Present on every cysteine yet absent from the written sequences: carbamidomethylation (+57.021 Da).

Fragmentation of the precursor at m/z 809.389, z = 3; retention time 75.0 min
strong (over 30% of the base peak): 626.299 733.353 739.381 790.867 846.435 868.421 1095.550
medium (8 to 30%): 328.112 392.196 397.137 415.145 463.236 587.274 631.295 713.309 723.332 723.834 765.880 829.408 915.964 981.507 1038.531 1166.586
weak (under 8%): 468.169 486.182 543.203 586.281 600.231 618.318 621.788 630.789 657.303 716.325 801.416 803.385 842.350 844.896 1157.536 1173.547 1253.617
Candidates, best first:
  IDDKNFLPDDSAGGIELYAMGGK	99%
Mods: none
Calculated mass: 2425.1471 Da
Bond coverage: 13 of 22
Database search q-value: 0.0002
Neutral mass: 2425.145 Da
Order not fixed by the main ion series: I1-N5, P8-D10, M20-K23
Peak identities:
328.11 internal PDD
392.20 y4
415.15 internal PDDS
463.24 y5
486.18 internal PDDSA
543.20 internal PDDSAG
586.28 b5
587.27 b10 2+
621.79 b11-H2O 2+
626.30 y6
630.79 b11 2+
657.30 b12-H2O 2+
716.33 b6-NH3
723.33 b14 2+
723.83 b14 2+ isotope
733.35 b6
739.38 y7
790.87 y16 2+
803.39 precursor-H2O 3+
829.41 b7-NH3
846.44 b7
868.42 y8
981.51 y9
1038.53 y10
1095.55 y11
1166.59 y12
1173.55 b10
1253.62 y13

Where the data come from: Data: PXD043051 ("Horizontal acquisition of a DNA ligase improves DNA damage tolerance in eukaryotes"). Sample source (organism): Adineta vaga. Recorded for this sample: material: whole animal soluble protein extract. Enzymatic digestion was performed using trypsin. Mass spectrometer: timsTOF Pro.